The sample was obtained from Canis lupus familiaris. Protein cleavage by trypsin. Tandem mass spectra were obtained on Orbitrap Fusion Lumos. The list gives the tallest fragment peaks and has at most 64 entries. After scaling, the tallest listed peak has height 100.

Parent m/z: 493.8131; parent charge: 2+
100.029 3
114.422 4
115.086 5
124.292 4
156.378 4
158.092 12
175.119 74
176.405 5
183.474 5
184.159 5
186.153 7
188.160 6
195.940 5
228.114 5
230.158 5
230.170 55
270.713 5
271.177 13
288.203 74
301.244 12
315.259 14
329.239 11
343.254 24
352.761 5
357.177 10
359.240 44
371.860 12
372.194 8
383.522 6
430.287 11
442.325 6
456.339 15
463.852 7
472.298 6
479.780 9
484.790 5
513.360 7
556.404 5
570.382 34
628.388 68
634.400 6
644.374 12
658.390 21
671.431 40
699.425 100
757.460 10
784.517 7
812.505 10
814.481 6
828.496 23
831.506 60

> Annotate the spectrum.
175.119: y(1) +R, 288.203: y(2) +L, 359.240: y(3) +A, 658.390: y(6) +LAD, 329.239: b(1) +[TMT6plex]-V, 442.325: b(2) +L, 513.360: b(3) +A, 628.388: b(4) +D, 699.425: b(5) +A, 812.505: b(6) +L, 158.092: y(1)-NH3, 271.177: y(2)-NH3, 301.244: a(1), 671.431: a(5), 784.517: a(6), 230.170: tag ion

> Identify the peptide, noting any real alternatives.
[TMT6plex]-VLADALR [strong]

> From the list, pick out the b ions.
b1, b2, b3, b4, b5 and b6.

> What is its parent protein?
Prostaglandin F2 receptor negative regulator (A0A8C0SDY0), residues 140 to 146; it is shared, with other genes numbering 3.

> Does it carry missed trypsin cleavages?
Missed cleavages: none.